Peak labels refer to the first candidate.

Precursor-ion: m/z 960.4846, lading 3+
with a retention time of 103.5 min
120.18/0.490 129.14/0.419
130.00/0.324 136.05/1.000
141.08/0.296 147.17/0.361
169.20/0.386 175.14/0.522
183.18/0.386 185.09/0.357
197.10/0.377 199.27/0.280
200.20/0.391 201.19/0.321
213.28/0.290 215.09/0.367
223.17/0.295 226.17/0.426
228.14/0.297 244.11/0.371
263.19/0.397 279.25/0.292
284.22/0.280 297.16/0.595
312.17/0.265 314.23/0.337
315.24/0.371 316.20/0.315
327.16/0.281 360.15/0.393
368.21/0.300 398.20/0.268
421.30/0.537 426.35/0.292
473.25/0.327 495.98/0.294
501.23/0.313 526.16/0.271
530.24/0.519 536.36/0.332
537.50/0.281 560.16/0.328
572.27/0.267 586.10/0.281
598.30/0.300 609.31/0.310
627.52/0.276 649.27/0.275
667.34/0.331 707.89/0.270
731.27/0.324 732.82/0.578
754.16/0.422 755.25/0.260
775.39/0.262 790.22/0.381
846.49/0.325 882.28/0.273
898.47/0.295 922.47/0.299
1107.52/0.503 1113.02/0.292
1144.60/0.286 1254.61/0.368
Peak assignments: 175.14 -> y(1) +R, 421.30 -> y(3) +FV, 536.36 -> y(4) +D, 649.27 -> y(5) +L, 922.47 -> y(7) +C[+57.0215]L, 1107.52 -> y(9) +GK, 1254.61 -> y(10) +F, 790.22 -> y(13)^2 +NPI, 846.49 -> y(14)^2 +I, 882.28 -> y(15)^2 +A, 1113.02 -> y(19)^2, 169.20 -> b(2) +AP, 297.16 -> b(3) +Q, 368.21 -> b(4) +A, 526.16 -> b(6) +TG, 279.25 -> b(3)-18, 141.08 -> a(2), 120.18 -> immonium F
Call: APQATGESLDM[+15.9949]AINPIFGKC[+57.0215]LLDFVR
Match confidence: 99%
Mods: oxidation on M11 and carbamidomethylation on C20; Precursor mass error: -1.3 ppm; Intensity explained: 30%; Bond coverage: 15 of 25; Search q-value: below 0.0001; Protein: Uncharacterized protein (SPN3US_0022, G5DEB5); Measured neutral mass: 2878.432 Da

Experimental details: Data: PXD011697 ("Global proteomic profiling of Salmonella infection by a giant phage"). Sample organism: Salmonella phage SPN3US. Conditions of this sample: material: cells; medium: M9CA medium with glucose. The proteins were cleaved with trypsin. Measurements were performed with Orbitrap Fusion Lumos as the instrument. Low-resolution MS/MS; allow 0.5 m/z on fragment masses.